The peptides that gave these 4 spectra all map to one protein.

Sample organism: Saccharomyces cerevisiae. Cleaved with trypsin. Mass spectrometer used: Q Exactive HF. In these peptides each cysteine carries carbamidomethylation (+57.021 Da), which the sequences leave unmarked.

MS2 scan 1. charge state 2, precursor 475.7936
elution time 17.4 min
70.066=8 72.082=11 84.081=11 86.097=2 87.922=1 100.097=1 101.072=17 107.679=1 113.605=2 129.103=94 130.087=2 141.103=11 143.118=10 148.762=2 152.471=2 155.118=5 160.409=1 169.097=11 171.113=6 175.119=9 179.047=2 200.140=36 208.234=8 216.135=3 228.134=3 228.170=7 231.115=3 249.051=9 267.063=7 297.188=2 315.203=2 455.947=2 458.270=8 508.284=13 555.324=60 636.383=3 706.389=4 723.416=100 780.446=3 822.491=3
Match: VKPAPPVSR
Confidence: probable, 90%
Peak annotations:
  175.119 y1
  458.270 y4
  555.324 y5
  723.416 y7
  228.170 b2
  706.389 y7-NH3
  141.103 int. PA-CO
  169.097 int. PA
  70.066 imm. P
  72.082 imm. V
  84.081 imm. K-NH3

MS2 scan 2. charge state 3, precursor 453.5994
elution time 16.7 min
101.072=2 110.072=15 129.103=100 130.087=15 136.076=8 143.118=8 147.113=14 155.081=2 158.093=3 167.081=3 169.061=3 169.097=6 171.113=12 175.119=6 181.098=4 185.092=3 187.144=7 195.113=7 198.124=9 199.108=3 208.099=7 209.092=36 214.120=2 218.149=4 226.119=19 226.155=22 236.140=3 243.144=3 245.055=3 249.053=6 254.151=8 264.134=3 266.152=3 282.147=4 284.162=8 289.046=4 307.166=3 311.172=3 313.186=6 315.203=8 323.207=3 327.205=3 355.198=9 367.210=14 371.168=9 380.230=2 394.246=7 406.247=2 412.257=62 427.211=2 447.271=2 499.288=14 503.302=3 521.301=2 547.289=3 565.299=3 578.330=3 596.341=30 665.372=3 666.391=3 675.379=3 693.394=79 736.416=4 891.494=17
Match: NKPKPTPPSPPAK
Confidence: confident, 99%
Peak annotations:
  147.113 y1
  218.149 y2
  315.203 y3
  412.257 y4
  499.288 y5
  596.341 y6
  693.394 y7
  891.494 y9
  243.144 b2
  666.391 b6
  129.103 y1-H2O
  130.087 y1-NH3
  394.246 y4-H2O
  578.330 y6-H2O
  675.379 y7-H2O
  226.119 b2-NH3
  167.081 int. PS-H2O
  169.097 int. PA
  171.113 int. PT-CO
  181.098 int. PT-H2O
  185.092 int. PS
  195.113 int. PP
  199.108 int. PT
  226.155 int. KP
  264.134 int. PPS-H2O
  266.152 int. PPA
  282.147 int. PPS
  323.207 int. PKP
  327.205 int. KPT
  547.289 int. PPSPPA

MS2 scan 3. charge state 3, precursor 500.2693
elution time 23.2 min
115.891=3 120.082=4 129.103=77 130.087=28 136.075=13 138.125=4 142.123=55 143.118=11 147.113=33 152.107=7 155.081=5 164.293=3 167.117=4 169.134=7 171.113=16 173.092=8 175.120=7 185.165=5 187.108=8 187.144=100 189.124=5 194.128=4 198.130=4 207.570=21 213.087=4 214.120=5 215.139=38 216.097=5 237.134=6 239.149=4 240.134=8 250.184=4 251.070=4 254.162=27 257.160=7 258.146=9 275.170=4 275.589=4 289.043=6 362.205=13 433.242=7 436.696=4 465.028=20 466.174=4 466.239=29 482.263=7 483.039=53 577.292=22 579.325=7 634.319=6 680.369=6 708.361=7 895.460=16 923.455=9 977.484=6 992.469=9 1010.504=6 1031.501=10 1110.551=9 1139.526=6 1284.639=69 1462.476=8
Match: ITPRPDLEGSASQK
Confidence: confident, 99%
Peak annotations:
  147.113 y1
  275.170 y2
  362.205 y3
  433.242 y4
  577.292 y6
  1031.501 y10
  1284.639 y12
  215.139 b2
  680.369 b6
  129.103 y1-H2O
  130.087 y1-NH3
  257.160 y2-H2O
  258.146 y2-NH3
  173.092 y3-NH3 2+
  634.319 y12-NH3 2+
  187.144 a2
  216.097 int. GSA
  466.239 int. PRPD
  579.325 int. PRPDL

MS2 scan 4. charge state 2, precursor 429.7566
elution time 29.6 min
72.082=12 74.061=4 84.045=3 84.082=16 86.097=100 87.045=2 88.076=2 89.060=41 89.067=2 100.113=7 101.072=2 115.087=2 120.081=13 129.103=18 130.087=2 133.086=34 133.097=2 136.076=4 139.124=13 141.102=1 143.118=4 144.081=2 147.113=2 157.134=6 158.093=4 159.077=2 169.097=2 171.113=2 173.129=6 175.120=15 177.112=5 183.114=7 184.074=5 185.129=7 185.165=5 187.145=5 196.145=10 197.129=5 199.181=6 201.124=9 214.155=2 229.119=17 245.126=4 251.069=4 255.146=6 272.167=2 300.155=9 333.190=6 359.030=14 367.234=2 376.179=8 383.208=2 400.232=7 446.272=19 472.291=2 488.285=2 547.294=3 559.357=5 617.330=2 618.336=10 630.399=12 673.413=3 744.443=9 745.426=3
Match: LDAIIASR
Confidence: confident, 99%
Peak annotations:
  175.120 y1
  333.190 y3
  446.272 y4
  559.357 y5
  630.399 y6
  745.426 y7
  229.119 b2
  300.155 b3
  158.093 y1-NH3
  245.126 y2-NH3
  201.124 a2
  86.097 imm. L/I

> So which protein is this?
F-actin capping regulator BSP1 (BSP1, Q06604).

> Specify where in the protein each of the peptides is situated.
ITPRPDLEGSASQK (95-108), VKPAPPVSR (236-244), NKPKPTPPSPPAK (301-313), LDAIIASR (512-519).

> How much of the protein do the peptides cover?
44 of its 576 residues (8%).